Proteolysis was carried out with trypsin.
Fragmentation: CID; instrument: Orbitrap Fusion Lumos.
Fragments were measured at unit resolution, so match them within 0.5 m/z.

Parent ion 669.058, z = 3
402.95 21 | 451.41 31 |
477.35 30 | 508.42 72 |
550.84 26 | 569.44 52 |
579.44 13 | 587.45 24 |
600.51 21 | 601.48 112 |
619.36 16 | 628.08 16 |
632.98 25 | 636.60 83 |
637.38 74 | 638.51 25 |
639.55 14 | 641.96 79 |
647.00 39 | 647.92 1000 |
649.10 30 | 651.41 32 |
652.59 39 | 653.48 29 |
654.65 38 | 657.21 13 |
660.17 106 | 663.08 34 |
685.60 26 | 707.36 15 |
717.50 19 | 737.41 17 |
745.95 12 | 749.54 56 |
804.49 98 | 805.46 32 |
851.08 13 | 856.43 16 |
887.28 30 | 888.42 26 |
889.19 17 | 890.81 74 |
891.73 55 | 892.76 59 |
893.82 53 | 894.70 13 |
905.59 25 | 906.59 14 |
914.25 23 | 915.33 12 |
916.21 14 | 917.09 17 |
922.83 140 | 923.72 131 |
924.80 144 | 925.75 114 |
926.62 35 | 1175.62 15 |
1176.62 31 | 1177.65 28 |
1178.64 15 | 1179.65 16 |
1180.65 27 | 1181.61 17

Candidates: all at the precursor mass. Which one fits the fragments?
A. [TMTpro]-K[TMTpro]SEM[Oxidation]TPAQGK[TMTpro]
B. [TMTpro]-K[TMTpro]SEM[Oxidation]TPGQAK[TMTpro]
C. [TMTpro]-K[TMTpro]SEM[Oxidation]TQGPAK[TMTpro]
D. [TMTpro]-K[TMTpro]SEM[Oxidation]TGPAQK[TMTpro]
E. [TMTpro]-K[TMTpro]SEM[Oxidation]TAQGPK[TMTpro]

A, which is [TMTpro]-K[TMTpro]SEM[Oxidation]TPAQGK[TMTpro]. b and y ions with a match: 14 for A, 10 for B, 10 for C, 10 for D and 10 for E.

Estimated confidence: very high
Annotation: {"451.41": "y1", "508.42": "y2", "636.60": "y3", "804.49": "y5", "402.95": "y5++", "905.59": "y6", "601.48": "b5++", "685.60": "b7++", "749.54": "b8++", "805.46": "y5 M+1", "906.59": "y6 M+1"}